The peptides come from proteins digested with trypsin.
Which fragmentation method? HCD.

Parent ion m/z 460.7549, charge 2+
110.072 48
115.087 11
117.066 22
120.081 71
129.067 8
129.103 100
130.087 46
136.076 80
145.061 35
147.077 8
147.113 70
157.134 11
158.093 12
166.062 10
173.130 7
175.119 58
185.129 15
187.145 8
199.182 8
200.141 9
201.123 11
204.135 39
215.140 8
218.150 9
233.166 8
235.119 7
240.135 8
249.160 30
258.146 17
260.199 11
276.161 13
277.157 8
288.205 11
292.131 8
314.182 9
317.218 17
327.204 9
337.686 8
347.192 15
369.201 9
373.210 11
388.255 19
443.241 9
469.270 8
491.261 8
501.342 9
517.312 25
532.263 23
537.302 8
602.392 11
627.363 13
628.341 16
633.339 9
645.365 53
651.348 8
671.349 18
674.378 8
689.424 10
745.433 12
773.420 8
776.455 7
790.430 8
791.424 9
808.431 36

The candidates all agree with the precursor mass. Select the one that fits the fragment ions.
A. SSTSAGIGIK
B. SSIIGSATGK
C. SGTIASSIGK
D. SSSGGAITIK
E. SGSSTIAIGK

SGSSTIAIGK (E).

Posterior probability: 99%
Labelled peaks: 117.066: a2 | 129.103: y1-H2O | 130.087: y1-NH3 | 145.061: b2 | 147.113: y1 | 204.135: y2 | 317.218: y3 | 373.210: STIA internal | 388.255: y4 | 501.342: y5 | 602.392: y6 | 689.424: y7 | 776.455: y8